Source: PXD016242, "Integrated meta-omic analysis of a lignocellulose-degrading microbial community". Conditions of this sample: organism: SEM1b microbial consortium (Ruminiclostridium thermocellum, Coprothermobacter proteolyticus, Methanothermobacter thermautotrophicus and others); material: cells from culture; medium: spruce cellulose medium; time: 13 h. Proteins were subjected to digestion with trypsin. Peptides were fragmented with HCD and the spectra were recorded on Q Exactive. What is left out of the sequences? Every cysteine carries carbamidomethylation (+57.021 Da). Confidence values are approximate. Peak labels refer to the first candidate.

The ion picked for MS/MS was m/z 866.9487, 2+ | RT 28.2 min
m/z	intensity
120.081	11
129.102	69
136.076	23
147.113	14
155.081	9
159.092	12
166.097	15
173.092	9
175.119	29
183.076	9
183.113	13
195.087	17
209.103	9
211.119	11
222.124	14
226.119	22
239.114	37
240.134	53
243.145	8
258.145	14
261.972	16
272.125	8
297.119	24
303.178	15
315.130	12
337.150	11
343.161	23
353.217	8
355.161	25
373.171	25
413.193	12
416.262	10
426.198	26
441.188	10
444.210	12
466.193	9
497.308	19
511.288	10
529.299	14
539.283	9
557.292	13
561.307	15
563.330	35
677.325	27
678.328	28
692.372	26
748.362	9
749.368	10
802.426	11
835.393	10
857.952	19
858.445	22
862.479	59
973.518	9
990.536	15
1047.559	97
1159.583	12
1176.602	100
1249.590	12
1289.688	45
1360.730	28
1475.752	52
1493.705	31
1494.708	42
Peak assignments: 175.119 -> y1, 303.178 -> y2, 416.262 -> y3, 563.330 -> y4, 692.372 -> y5, 862.479 -> y7, 990.536 -> y8, 1047.559 -> y9, 1176.602 -> y10, 1289.688 -> y11, 1360.730 -> y12, 1475.752 -> y13, 802.426 -> y14(2+), 258.145 -> b2, 373.171 -> b3, 444.210 -> b4, 557.292 -> b5, 973.518 -> y8-NH3, 1159.583 -> y10-NH3, 240.134 -> b2-H2O, 355.161 -> b3-H2O, 426.198 -> b4-H2O, 539.283 -> b5-H2O, 529.299 -> a5, 297.119 -> internal-EGQ-H2O, 315.130 -> internal-EGQ, 120.081 -> immonium F
Ranked matches:
1. EKDALEGQGLEFLQR | almost certain
Calculated monoisotopic mass: 1731.8792 Da
Precursor error: +2.1 ppm
Cleavages seen: 13 of 14
Protein match: Thymidylate kinase (tmk, B5Y7S6)
Species: Coprothermobacter proteolyticus
Neutral mass: 1731.883 Da
Stretches of unproven order: G9-L10